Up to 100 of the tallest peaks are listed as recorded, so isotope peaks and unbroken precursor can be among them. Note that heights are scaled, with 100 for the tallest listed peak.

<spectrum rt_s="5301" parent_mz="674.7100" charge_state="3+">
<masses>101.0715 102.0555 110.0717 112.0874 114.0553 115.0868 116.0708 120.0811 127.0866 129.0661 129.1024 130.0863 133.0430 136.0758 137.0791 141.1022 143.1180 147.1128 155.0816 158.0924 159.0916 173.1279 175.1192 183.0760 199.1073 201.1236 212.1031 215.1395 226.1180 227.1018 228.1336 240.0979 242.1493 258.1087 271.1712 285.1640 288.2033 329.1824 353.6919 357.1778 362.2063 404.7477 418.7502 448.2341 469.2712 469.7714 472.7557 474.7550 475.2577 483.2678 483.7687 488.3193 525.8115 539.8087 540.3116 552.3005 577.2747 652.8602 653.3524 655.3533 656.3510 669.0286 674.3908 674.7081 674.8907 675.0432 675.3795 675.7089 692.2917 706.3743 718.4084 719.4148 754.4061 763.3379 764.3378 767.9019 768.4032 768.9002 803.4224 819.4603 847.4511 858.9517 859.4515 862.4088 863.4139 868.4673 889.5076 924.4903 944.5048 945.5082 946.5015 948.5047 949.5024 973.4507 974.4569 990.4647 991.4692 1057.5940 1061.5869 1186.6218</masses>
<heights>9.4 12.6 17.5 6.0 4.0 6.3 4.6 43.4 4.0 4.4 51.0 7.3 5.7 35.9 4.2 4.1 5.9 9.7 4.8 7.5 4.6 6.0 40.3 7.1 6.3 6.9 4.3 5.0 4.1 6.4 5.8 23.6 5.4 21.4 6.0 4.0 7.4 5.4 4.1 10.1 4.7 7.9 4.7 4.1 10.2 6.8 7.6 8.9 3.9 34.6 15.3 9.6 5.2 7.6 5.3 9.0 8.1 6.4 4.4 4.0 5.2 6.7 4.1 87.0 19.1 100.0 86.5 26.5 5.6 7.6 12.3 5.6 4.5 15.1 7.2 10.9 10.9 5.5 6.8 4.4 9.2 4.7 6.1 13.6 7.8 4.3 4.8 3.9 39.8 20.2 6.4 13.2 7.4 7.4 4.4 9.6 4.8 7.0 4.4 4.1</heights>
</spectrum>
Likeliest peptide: RRQQPGIELPETELSLR (99%)
Theoretical neutral mass: 2021.1018 Da
Intensity explained: 57%
Bonds covered: 10 of 16
Organism: Homo sapiens
Measured neutral mass: 2021.108 Da
Peak identities: imm. Q 101.0715 | imm. E 102.0555 | imm. R-NH3 112.0874 | y1-NH3 158.0924 | y1 175.1192 | y2-NH3 271.1712 | b4^2 285.1640 | y2 288.2033 | b6-NH3^2 353.6919 | b6^2 362.2063 | b7^2 418.7502 | y8^2 472.7557 | b8-NH3^2 474.7550 | b8-NH3^2 isotope 475.2577 | b8^2 483.2678 | b8^2 isotope 483.7687 | y4 488.3193 | b9^2 539.8087 | b9^2 isotope 540.3116 | b4-NH3 552.3005 | b11^2 652.8602 | p-NH3^3 669.0286 | p^3 674.7081 | p^3 isotope 675.0432 | p^3 2nd isotope 675.3795 | p^3 3rd isotope 675.7089 | b6-NH3 706.3743 | y6 718.4084 | y6 isotope 719.4148 | b13^2 767.9019 | b13^2 isotope 768.4032 | b13^2 2nd isotope 768.9002 | b7-NH3 819.4603 | y7 847.4511 | b15-H2O^2 858.9517 | b15-NH3^2 859.4515 | b16^2 924.4903 | y8 944.5048 | y8 isotope 945.5082 | b8-NH3 948.5047 | b8-NH3 isotope 949.5024 | y9 1057.5940 | b9-NH3 1061.5869 | y10 1186.6218

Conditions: Species: Homo sapiens. The sample: material: peripheral blood mononuclear cells; treatment: inflammatory stimulation plus dexamethasone; extract: nuclear proteins; method: Q Exactive LC-MS/MS. Digest: trypsin. Fragmentation type: HCD.